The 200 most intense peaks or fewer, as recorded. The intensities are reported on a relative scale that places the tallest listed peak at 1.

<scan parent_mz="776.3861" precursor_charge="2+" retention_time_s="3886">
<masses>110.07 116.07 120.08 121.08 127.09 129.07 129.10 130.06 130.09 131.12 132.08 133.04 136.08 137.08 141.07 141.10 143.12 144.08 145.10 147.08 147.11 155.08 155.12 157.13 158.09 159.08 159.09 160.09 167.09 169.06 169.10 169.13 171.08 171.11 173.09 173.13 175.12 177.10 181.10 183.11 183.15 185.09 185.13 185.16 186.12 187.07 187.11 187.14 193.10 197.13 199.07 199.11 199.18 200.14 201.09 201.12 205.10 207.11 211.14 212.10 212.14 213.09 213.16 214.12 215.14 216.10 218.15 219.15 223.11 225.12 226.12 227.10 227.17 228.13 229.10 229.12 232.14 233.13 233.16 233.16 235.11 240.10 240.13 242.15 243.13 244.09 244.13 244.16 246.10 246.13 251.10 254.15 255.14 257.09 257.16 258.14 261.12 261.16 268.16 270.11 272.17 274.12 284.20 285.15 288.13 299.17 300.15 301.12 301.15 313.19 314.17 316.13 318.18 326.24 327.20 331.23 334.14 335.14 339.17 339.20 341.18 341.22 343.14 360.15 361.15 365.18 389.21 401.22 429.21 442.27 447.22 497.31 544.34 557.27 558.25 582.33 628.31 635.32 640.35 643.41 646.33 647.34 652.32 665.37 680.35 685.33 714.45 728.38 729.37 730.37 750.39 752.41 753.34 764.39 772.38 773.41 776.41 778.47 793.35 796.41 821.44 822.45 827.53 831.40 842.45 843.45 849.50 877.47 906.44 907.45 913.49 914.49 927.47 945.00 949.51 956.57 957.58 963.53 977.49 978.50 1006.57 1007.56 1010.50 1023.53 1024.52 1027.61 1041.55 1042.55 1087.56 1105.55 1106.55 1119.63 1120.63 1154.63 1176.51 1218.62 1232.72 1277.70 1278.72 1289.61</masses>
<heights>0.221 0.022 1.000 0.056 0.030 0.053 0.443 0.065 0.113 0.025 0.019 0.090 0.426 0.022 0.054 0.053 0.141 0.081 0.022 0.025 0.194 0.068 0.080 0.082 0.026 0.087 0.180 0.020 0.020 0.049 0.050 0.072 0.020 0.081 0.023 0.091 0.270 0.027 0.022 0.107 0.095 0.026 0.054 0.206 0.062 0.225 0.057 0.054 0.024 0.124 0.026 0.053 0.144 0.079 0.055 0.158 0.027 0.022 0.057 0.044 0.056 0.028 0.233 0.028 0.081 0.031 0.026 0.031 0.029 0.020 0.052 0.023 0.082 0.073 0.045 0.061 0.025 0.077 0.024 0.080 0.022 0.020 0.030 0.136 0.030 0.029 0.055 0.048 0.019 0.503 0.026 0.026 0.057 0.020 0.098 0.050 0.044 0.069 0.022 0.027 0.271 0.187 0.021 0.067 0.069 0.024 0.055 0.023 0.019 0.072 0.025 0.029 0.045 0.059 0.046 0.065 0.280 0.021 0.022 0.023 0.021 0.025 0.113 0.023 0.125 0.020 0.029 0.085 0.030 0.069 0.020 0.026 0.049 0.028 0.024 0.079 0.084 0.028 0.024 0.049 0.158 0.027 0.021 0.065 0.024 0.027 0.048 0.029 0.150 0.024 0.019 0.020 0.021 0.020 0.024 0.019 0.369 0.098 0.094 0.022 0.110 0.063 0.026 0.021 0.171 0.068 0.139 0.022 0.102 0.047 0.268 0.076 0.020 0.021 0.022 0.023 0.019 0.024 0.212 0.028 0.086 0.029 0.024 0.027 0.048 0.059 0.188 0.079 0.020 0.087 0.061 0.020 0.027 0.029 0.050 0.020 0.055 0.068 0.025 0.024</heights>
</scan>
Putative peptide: EGFLQALM[+15.9949]GM[+15.9949]GLPR, confident
Molecular formula: C67H110N18O20S2
Theoretical neutral mass: 1550.7585 Da
Matched intensity: 32%
Cleavages seen: 10 of 13
Protein: NmrA-like domain-containing protein (PTTT1_LOCUS7629, A0A8J9S3J2)
Location: 245-258
Protein's organism: Phaeodactylum tricornutum
Residues the ladder does not order: E1-G2, G9-M10, G11-L12
Identified fragments:
- 120.08: F immonium
- 121.08: F immonium isotope
- 158.09: y1-NH3
- 159.08: a2
- 169.06: b2-H2O
- 175.12: y1
- 187.07: b2
- 255.14: y2-NH3
- 268.16: internal GLP
- 272.17: y2
- 313.19: internal LQA
- 316.13: b3-H2O
- 318.18: internal GFL
- 334.14: b3
- 335.14: b3 isotope
- 389.21: internal FLQ
- 429.21: b4-H2O
- 442.27: y4
- 447.22: b4
- 557.27: b5-H2O
- 558.25: b5-NH3
- 582.33: y6-CH4SO
- 628.31: b6-H2O
- 646.33: b6
- 729.37: y7-CH4SO
- 730.37: y7-CH4SO isotope
- 793.35: y7
- 842.45: y8-CH4SO
- 843.45: y8-CH4SO isotope
- 906.44: b8
- 907.45: b8 isotope
- 913.49: y9-CH4SO
- 914.49: y9-CH4SO isotope
- 977.49: y9
- 978.50: y9 isotope
- 1041.55: y10-CH4SO
- 1042.55: y10-CH4SO isotope
- 1105.55: y10
- 1106.55: y10 isotope
- 1154.63: y11-CH4SO
- 1218.62: y11
Probable second peptide in the scan: VLLLNNEGEILIGKPYLDSVK/3 at m/z 776.45, with y1 147.11, b2 213.16, b3 326.24, y7 821.44, y10 1119.63, y11 1232.72

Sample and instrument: Sample from Phaeodactylum tricornutum. Sample conditions: material: cells. Enzyme used for proteolysis: trypsin. The mass spectrometer was Q Exactive Plus.